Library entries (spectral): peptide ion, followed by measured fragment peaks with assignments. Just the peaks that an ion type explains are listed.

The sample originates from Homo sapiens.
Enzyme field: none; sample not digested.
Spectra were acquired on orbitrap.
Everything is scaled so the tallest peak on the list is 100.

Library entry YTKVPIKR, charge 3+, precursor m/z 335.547
136.076 <82> = immonium Y
175.119 <15> = y1
183.150 <5> = internal PI-CO
211.145 <2> = internal PI
228.171 <1> = internal KV
230.151 <14> = internal TK
237.124 <3> = a2
286.188 <4> = y2-NH3
303.215 <14> = y2
306.714 <1> = y5 2+
311.209 <5> = internal TKV-H2O
329.219 <10> = internal TKV
370.761 <1> = y6 2+
416.299 <8> = y3
474.272 <1> = b4-H2O
492.283 <3> = b4
495.340 <1> = y4-H2O
496.326 <5> = y4-NH3
513.352 <100> = y4
612.420 <32> = y5
841.563 <2> = y7
Conf.: 99%

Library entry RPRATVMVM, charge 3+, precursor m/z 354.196
150.059 <37> = y1
249.127 <2> = y2
282.673 <4> = b5-H2O 2+
410.263 <3> = b3
464.274 <2> = b4-NH3
554.353 <9> = a5
564.338 <1> = b5-H2O
565.321 <5> = b5-NH3
582.349 <25> = b5
653.422 <100> = a6
663.406 <3> = b6-H2O
664.390 <11> = b6-NH3
681.418 <67> = b6
784.461 <96> = a7
795.433 <10> = b7-NH3
812.457 <72> = b7
883.531 <18> = a8
911.529 <3> = b8
Conf.: 99%